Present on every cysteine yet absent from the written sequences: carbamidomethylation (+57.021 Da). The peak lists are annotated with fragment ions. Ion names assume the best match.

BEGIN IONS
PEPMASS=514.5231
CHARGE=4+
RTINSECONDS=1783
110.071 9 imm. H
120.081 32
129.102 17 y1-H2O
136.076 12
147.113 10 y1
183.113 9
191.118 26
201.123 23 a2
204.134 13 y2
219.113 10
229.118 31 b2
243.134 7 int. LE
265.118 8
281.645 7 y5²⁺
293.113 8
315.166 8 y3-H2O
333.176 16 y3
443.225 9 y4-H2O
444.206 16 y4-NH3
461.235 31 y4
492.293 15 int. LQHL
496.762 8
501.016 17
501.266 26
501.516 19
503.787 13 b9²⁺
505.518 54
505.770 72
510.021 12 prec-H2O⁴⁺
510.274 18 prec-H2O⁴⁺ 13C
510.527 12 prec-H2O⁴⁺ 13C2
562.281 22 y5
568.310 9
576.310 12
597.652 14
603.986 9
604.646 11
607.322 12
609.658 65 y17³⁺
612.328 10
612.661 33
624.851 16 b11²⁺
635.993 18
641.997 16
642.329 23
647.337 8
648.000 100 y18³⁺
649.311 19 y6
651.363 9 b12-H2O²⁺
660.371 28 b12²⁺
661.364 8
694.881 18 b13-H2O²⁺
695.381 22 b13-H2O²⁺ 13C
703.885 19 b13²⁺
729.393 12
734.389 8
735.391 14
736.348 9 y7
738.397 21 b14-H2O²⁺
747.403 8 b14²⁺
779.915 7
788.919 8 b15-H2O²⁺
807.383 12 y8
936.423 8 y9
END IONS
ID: LDTGLKLQHLEASSTQEGK
ID confidence: 99%
Elemental formula: C87H147N25O32
Calculated monoisotopic mass: 2054.0644 Da
Mass error: -0.5 ppm
Backbone bonds with an ion: 12 of 18
Precursor neutral mass: 2054.063 Da
Residues the ladder does not order: T3-H9

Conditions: The sample: run type: standard. Ion dissociation was performed by HCD. Source: synthetic peptides.